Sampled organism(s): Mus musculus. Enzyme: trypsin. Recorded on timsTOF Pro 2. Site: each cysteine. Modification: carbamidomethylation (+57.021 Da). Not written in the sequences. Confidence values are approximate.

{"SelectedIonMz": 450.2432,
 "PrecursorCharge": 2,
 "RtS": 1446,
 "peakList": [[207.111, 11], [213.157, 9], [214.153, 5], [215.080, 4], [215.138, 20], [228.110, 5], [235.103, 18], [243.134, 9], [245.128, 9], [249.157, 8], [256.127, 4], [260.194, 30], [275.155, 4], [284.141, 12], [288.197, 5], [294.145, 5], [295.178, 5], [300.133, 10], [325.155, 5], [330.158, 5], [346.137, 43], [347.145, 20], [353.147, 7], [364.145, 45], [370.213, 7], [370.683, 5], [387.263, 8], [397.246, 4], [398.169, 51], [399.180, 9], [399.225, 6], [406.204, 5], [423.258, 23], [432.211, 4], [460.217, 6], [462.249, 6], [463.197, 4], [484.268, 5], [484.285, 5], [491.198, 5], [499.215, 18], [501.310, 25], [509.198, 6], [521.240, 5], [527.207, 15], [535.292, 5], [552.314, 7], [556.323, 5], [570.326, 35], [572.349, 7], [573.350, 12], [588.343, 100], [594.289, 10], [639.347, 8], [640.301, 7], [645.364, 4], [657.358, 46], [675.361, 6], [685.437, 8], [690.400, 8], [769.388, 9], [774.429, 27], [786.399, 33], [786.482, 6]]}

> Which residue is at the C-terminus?
Lysine, written K.

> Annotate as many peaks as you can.
mz,ion
260.194,y2 +IK
423.258,y3 +Y
570.326,y4 +F
657.358,y5 +S
786.399,y6 +E
243.134,b2 +LE
640.301,b5 +SFY
552.314,y4-H2O
639.347,y5-H2O
215.138,a2
398.169,internal SFY
527.207,internal ESFY

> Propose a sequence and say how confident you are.
- LESFYIK, probability 0.99

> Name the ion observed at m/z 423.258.
m/z 423.258, ion y3, the last 3 residues (YIK), charge 1+.

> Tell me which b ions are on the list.
b2 and b5.